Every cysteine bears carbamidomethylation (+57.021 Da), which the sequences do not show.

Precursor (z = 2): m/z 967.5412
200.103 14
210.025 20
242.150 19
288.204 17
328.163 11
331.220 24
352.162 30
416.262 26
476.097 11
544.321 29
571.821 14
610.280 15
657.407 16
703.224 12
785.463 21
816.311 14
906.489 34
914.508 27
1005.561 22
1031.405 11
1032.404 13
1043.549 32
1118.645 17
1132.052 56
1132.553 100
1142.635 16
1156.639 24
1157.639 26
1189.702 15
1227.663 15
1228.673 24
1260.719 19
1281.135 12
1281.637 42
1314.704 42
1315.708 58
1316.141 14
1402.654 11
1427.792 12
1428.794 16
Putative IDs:
#1 TSALSTLAALVGSASASLVSK (90%)
Monoisotopic mass: 1933.0732 Da
Error: -2.8 ppm
Intensity explained: 10%
Protein match: FAS1 domain-containing protein (CHLRE_12g492700v5, A0A2K3D1W1)
Precursor neutral mass: 1933.068 Da
Fragment annotation:
  906.49 y10
  1005.56 y11
  1118.65 y12
  1260.72 y14

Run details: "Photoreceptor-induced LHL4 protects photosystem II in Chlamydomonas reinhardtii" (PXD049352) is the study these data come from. Sample origin: Chlamydomonas reinhardtii. Proteins were proteolysed with trypsin. The peptides were measured on Orbitrap Exploris 480.